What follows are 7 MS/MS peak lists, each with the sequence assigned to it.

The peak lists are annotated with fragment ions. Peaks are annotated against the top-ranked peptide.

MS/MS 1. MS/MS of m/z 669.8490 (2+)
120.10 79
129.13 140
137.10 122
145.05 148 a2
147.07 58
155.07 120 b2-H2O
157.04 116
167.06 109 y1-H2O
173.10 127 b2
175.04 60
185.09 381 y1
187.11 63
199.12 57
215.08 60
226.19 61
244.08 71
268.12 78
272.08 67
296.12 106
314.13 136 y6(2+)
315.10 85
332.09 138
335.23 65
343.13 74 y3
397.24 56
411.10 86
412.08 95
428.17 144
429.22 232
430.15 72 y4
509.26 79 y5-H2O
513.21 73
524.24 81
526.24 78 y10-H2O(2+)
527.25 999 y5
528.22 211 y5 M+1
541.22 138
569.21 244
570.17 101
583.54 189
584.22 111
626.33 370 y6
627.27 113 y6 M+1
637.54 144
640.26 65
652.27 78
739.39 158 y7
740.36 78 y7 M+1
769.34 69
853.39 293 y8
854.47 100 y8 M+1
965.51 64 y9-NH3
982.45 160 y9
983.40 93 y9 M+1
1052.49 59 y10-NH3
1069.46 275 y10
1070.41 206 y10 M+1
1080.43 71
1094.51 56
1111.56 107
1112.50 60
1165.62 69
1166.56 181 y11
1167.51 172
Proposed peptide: ATPSENLVPSSAR[Label:13C(6)15N(4)], 0.99
Calculated mass: 1337.6815 Da
Error: +1.5 ppm
Share of listed intensity explained: 55%
Observed mass: 1337.683 Da
Order taken from the database: A1-T2, S11-A12

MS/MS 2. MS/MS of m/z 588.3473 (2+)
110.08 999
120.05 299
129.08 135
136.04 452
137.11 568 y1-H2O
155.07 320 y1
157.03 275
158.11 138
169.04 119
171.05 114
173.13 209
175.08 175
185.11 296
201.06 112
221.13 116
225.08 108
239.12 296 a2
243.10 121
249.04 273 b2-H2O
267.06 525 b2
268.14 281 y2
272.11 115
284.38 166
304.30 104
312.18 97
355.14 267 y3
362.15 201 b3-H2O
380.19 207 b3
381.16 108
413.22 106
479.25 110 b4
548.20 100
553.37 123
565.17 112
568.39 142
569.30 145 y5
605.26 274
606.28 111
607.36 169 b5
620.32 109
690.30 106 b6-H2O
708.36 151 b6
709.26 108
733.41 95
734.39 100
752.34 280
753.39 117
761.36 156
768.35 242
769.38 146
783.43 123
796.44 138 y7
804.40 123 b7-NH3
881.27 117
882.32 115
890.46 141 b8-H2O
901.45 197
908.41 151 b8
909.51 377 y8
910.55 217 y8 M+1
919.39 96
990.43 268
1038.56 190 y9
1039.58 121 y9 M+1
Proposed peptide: HEIVQTLSLK[Label:13C(6)15N(2)], 0.99
Calculated mass: 1174.6801 Da
Error: -0.1 ppm
Share of listed intensity explained: 40%
Observed mass: 1174.680 Da
Order taken from the database: none

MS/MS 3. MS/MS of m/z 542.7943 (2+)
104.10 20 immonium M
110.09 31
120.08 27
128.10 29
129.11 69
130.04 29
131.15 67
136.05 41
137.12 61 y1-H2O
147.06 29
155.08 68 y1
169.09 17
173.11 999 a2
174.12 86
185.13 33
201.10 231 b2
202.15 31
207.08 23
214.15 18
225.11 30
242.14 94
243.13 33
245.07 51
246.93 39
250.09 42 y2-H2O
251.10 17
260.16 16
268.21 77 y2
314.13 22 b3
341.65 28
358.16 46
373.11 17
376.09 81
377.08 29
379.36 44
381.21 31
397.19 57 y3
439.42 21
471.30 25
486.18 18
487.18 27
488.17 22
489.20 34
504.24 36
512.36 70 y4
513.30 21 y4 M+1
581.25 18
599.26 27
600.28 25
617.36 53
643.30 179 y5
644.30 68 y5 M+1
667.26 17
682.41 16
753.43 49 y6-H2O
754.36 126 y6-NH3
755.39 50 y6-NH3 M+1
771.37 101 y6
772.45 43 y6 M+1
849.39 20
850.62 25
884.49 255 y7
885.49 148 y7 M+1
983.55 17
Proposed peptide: TVLQMDELK[Label:13C(6)15N(2)], 0.99
Calculated mass: 1083.5725 Da
Error: +1.4 ppm
Share of listed intensity explained: 64%
Observed mass: 1083.574 Da
Order taken from the database: T1-V2

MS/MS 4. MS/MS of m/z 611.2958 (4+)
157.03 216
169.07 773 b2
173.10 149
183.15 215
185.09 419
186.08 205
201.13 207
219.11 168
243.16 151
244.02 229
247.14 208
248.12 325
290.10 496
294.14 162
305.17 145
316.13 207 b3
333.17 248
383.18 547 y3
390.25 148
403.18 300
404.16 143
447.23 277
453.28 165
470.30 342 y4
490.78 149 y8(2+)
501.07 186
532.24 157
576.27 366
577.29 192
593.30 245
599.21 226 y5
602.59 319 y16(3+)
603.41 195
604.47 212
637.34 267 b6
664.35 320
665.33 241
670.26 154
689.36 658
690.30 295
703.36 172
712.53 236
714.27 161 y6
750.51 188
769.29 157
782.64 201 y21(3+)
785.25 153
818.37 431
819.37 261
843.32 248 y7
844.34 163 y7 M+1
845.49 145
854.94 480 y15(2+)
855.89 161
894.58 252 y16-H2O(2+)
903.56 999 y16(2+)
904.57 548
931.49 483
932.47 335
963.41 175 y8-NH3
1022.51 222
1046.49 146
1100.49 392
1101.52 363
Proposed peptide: PAFGQK[Label:13C(6)15N(2)]PPLSTENSHEDESPMK[Label:13C(6)15N(2)], 0.99
Calculated mass: 2441.1504 Da
Error: +1.5 ppm
Share of listed intensity explained: 31%
Observed mass: 2441.154 Da
Order taken from the database: G4-K6, P8-S14, P20-K22

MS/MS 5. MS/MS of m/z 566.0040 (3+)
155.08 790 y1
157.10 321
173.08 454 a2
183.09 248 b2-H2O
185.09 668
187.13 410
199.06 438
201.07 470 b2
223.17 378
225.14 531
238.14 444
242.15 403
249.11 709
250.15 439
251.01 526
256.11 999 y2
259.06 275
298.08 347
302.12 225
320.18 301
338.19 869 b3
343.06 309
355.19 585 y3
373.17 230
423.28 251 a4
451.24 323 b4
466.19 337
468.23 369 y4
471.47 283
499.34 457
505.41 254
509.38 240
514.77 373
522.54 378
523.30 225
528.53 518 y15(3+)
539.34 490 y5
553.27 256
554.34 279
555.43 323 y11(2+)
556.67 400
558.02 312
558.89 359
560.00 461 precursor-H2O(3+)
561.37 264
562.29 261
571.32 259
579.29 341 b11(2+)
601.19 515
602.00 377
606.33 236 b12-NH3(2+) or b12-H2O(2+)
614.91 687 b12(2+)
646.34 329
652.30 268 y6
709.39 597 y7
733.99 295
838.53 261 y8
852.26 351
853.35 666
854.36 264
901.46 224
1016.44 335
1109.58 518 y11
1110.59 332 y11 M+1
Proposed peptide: LSHLK[Label:13C(6)15N(2)]PSSEGLAIVTK[Label:13C(6)15N(2)], 0.99
Calculated mass: 1694.9902 Da
Error: +0.0 ppm
Share of listed intensity explained: 41%
Observed mass: 1694.990 Da
Order taken from the database: P6-S8

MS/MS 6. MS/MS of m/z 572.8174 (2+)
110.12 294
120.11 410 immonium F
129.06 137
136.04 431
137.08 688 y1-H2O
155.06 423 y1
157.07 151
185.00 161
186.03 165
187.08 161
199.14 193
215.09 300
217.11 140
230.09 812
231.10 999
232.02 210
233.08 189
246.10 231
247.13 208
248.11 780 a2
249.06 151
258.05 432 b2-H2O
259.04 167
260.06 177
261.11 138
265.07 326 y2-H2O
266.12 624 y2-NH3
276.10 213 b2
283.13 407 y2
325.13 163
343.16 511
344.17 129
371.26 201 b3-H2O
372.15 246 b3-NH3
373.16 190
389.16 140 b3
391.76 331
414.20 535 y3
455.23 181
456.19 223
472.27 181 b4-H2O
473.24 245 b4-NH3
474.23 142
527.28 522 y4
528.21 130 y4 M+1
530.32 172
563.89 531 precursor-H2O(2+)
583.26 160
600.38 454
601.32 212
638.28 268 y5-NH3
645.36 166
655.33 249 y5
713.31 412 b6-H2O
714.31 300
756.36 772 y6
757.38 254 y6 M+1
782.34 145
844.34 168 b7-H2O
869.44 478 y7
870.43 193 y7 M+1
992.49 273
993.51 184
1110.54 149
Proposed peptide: QFLTQLMQK[Label:13C(6)15N(2)], 0.99
Calculated mass: 1143.6202 Da
Error: +0.1 ppm
Share of listed intensity explained: 51%
Observed mass: 1143.620 Da
Order taken from the database: Q1-F2

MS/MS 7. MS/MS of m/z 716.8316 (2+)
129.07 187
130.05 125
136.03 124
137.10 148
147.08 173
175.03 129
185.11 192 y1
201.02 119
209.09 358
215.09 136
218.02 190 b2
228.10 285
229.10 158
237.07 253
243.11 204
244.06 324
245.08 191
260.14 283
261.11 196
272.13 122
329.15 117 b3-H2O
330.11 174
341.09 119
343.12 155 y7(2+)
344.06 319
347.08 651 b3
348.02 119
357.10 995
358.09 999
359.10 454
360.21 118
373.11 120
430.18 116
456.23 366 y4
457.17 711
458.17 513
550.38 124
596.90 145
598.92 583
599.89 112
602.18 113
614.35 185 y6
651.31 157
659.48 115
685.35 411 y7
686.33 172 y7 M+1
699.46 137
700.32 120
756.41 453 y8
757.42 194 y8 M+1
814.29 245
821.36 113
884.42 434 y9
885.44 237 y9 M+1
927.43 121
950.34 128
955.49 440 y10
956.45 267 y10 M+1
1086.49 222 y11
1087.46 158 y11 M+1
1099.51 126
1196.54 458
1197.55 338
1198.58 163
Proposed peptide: C[Carbamidomethyl]GEMAQAASAAVTR[Label:13C(6)15N(4)], 0.99
Calculated mass: 1431.6474 Da
Error: +0.9 ppm
Share of listed intensity explained: 30%
Observed mass: 1431.649 Da
Order taken from the database: C1-G2, S9-A10, A11-T13

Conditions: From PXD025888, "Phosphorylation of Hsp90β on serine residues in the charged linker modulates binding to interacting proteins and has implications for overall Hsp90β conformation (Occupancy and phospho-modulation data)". Biological source: Homo sapiens. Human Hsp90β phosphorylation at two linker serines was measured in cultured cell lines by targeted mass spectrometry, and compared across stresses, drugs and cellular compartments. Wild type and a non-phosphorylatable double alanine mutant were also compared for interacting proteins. Acquisition instrument: Orbitrap Fusion. Fragment m/z values are accurate only to about 0.5.